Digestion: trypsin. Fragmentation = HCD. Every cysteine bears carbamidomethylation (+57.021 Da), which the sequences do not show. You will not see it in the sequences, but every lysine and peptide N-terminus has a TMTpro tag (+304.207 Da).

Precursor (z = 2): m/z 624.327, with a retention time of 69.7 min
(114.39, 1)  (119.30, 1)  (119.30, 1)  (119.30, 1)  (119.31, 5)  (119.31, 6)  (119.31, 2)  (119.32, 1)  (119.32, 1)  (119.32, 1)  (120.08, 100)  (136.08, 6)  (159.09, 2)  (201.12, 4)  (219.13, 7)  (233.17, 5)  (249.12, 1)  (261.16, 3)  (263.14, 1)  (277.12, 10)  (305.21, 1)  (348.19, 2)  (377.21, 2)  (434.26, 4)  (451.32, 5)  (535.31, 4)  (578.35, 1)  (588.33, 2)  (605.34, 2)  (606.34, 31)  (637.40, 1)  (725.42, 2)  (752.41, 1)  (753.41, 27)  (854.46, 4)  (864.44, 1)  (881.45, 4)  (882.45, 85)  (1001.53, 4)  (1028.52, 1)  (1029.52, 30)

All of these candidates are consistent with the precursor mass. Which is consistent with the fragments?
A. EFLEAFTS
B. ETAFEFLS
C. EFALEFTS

B = ETAFEFLS. Matched b and y ions per candidate: 1 for A, 7 for B and 1 for C.

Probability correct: 0.99
Fragment annotation: 120.08 is immonium F | 201.12 is y2-18 | 219.13 is y2 | 233.17 is internal FL-28 | 249.12 is internal FE-28 | 261.16 is internal FL | 277.12 is internal FE | 305.21 is tag ion | 348.19 is y3-18 | 434.26 is b1 | 535.31 is b2 | 578.35 is a3 | 588.33 is b3-18 | 606.34 is b3 | 725.42 is a4 | 753.41 is b4 | 854.46 is a5 | 864.44 is b5-18 | 882.45 is b5 | 1001.53 is a6 | 1029.52 is b6